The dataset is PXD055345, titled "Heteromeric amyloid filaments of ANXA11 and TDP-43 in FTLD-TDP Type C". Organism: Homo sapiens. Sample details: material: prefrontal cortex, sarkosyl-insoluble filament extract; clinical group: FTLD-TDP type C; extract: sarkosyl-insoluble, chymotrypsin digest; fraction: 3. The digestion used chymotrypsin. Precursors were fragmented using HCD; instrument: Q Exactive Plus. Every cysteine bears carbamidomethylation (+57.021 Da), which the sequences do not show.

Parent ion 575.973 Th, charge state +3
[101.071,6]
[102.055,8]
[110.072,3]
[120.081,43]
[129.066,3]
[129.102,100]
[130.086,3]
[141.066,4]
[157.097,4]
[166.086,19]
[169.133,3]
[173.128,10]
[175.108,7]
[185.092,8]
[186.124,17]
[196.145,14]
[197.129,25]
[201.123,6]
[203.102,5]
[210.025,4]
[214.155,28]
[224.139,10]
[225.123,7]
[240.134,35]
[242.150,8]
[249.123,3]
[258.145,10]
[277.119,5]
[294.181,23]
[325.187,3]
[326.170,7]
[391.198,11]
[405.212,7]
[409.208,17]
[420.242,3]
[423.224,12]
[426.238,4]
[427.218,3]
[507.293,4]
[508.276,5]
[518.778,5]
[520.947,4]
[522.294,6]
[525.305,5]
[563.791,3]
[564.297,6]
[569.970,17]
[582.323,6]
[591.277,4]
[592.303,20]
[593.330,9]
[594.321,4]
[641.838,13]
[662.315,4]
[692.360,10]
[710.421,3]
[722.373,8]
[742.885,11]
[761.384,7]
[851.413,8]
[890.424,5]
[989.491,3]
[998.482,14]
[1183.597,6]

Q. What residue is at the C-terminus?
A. Phenylalanine, F.

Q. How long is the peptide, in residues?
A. 15 residues long.

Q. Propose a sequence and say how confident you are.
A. QLTTVGKFEEAVEKF
Certainty: 99%
Lower-ranked matches: nothing close

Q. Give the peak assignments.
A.
- y1 +F, 166.086
- y2 +K, 294.181
- y3 +E, 423.224
- y4 +V, 522.294
- y5 +A, 593.330
- y6 +E, 722.373
- y7 +E, 851.413
- y8 +F, 998.482
- y9++ +K, 563.791
- y10 +G, 1183.597
- y10++, 592.303
- y11++ +V, 641.838
- y12++ +T, 692.360
- y13++ +T, 742.885
- b2 +QL, 242.150
- y3-H2O, 405.212
- b2-H2O, 224.139
- b2-NH3, 225.123
- b3-H2O, 325.187
- b3-NH3, 326.170
- b4-H2O, 426.238
- b4-NH3, 427.218
- b5-H2O, 525.305
- b6-H2O, 582.323
- b7-H2O, 710.421
- a1, 101.071
- a2, 214.155
- parent-H2O+++, 569.970
- int. VG-CO, 129.102
- int. VG, 157.097
- int. TV-CO, 173.128
- int. TT-CO, 175.108
- int. TT-H2O, 185.092
- int. GK, 186.124
- int. TV, 201.123
- int. TT, 203.102
- int. EK-H2O, 240.134
- int. FE-CO, 249.123
- int. EK, 258.145
- int. FE, 277.119
- E immonium, 102.055
- F immonium, 120.081